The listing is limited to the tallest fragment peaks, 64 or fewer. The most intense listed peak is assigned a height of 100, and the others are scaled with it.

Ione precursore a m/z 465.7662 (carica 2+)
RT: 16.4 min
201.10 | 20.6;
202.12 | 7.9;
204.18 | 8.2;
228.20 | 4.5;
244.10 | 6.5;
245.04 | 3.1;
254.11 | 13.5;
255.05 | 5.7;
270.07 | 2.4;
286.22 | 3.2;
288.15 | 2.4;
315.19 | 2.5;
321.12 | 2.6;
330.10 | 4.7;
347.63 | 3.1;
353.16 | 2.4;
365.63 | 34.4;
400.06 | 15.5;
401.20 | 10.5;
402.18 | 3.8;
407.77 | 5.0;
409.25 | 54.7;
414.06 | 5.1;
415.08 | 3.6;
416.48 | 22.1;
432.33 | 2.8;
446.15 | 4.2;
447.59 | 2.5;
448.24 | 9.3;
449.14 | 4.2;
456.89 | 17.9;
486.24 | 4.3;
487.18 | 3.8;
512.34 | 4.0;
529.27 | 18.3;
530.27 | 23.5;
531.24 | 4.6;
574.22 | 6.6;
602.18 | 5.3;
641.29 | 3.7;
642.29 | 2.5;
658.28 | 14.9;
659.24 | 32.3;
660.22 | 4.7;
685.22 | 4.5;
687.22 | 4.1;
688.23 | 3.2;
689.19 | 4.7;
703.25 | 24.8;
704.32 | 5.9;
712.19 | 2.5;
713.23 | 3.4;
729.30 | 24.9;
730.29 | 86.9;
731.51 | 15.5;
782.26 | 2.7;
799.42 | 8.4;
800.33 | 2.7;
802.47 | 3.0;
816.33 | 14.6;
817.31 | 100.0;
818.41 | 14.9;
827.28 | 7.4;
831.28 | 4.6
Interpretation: VKEQLEGK [90%]
Modifications: none
Formula: C40H71N11O14
Cleavages seen: 5 of 7
Interpreted peaks:
201.10 | 20.6 <n/a>;
202.12 | 7.9 <n/a>;
204.18 | 8.2 <y2+>;
228.20 | 4.5 <b2+>;
244.10 | 6.5 <n/a>;
245.04 | 3.1 <n/a>;
254.11 | 13.5 <n/a>;
255.05 | 5.7 <n/a>;
270.07 | 2.4 <n/a>;
286.22 | 3.2 <n/a>;
288.15 | 2.4 <n/a>;
315.19 | 2.5 <y3-H2O+>;
321.12 | 2.6 <n/a>;
330.10 | 4.7 <n/a>;
347.63 | 3.1 <n/a>;
353.16 | 2.4 <n/a>;
365.63 | 34.4 <n/a>;
400.06 | 15.5 <n/a>;
401.20 | 10.5 <n/a>;
402.18 | 3.8 <n/a>;
407.77 | 5.0 <n/a>;
409.25 | 54.7 <n/a>;
414.06 | 5.1 <n/a>;
415.08 | 3.6 <n/a>;
416.48 | 22.1 <y7++>;
432.33 | 2.8 <n/a>;
446.15 | 4.2 <y4+>;
447.59 | 2.5 <n/a>;
448.24 | 9.3 <n/a>;
449.14 | 4.2 <n/a>;
456.89 | 17.9 <p-H2O++>;
486.24 | 4.3 <n/a>;
487.18 | 3.8 <n/a>;
512.34 | 4.0 <n/a>;
529.27 | 18.3 <n/a>;
530.27 | 23.5 <n/a>;
531.24 | 4.6 <n/a>;
574.22 | 6.6 <y5+>;
602.18 | 5.3 <n/a>;
641.29 | 3.7 <n/a>;
642.29 | 2.5 <n/a>;
658.28 | 14.9 <n/a>;
659.24 | 32.3 <n/a>;
660.22 | 4.7 <n/a>;
685.22 | 4.5 <y6-H2O+>;
687.22 | 4.1 <n/a>;
688.23 | 3.2 <n/a>;
689.19 | 4.7 <n/a>;
703.25 | 24.8 <y6+>;
704.32 | 5.9 <y6+ isotope>;
712.19 | 2.5 <n/a>;
713.23 | 3.4 <n/a>;
729.30 | 24.9 <n/a>;
730.29 | 86.9 <n/a>;
731.51 | 15.5 <n/a>;
782.26 | 2.7 <n/a>;
799.42 | 8.4 <n/a>;
800.33 | 2.7 <n/a>;
802.47 | 3.0 <n/a>;
816.33 | 14.6 <n/a>;
817.31 | 100.0 <n/a>;
818.41 | 14.9 <n/a>;
827.28 | 7.4 <n/a>;
831.28 | 4.6 <n/a>

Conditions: The sample was taken from Bacillus subtilis subsp. subtilis NCIB 3610 = ATCC 6051 = DSM 10. Sample conditions: strain: NCIB 3610; material: pellicle biofilm cells; time: 28 h. The peptides result from digestion with trypsin. MS/MS fragmentation: HCD. Fragments were measured at unit resolution, so match them within 0.5 m/z.